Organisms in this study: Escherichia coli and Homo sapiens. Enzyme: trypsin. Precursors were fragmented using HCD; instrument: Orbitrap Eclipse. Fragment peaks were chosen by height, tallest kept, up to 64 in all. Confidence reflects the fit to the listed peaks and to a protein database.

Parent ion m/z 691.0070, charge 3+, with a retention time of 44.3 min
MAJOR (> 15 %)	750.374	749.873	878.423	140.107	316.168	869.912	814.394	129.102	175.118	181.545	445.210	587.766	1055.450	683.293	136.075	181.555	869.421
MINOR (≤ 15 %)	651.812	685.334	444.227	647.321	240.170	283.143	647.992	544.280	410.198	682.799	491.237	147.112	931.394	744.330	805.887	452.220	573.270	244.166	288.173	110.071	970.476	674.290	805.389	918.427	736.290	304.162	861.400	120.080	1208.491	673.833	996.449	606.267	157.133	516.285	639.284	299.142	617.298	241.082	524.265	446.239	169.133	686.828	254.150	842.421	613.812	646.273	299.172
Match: MK(prop)QEPVKPEEGRDMANR
Chance of being right: 0.90
Modified residues: propionylation on K2; Error: +0.3 ppm; Organism: Homo sapiens; Observed mass: 2069.999 Da; Order taken from the database: P5-V6, P8-E10, G11-R12, M14-N16
Annotation:
y1: 175.12
a2: 288.17
b2-NH3: 299.14
b2: 316.17
y7^2: 410.20
b3: 444.23
y4: 491.24
b4: 573.27
y10^2: 587.77
y5: 606.27
y16^3: 647.32
y11^2: 651.81
precursor-NH3^3: 685.33
y13^2: 749.87
y13^2 iso1: 750.37
y14-H2O^2: 805.39
y14-NH3^2: 805.89
y14^2: 814.39
y15-H2O^2: 869.42
y15-NH3^2: 869.91
y15^2: 878.42
y8-NH3: 931.39
y16^2: 970.48